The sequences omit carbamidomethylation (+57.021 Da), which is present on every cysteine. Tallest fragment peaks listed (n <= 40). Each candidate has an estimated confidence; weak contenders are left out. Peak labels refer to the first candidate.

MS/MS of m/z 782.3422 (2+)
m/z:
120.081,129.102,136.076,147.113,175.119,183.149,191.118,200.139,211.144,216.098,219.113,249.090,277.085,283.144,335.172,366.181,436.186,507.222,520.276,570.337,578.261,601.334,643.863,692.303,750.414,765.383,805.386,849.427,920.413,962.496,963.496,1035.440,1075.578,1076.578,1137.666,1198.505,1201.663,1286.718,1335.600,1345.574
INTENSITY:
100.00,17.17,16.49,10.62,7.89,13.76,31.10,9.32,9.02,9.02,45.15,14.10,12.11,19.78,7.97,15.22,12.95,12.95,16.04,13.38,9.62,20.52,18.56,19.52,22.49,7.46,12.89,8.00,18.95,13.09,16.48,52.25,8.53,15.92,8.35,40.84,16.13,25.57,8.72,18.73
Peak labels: 147.113 -> y1 +K, 436.186 -> y3 +CE, 507.222 -> y4 +A, 578.261 -> y5 +A, 692.303 -> y6 +N, 805.386 -> y7 +L, 920.413 -> y8 +D, 1035.440 -> y9 +D, 1198.505 -> y10 +Y, 1345.574 -> y11 +F, 219.113 -> b2 +FA, 366.181 -> b3 +F, 129.102 -> y1-H2O, 191.118 -> a2, 120.081 -> imm. F, 136.076 -> imm. Y
Top candidate: FAFYDDLNAACEK - almost certain
Monoisotopic mass: 1562.6711 Da
Bonds covered: 10 of 12
Stretches of unproven order: F1-A2, C11-E12

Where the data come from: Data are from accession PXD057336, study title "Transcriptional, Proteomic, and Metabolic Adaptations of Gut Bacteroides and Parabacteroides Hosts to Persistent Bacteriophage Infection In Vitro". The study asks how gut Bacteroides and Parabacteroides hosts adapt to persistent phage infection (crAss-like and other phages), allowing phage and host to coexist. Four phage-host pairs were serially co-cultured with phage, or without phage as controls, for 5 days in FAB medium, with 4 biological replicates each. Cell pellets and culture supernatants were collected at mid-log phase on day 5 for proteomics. Digestion protease: trypsin. Data were collected with HCD fragmentation on Orbitrap Exploris 480.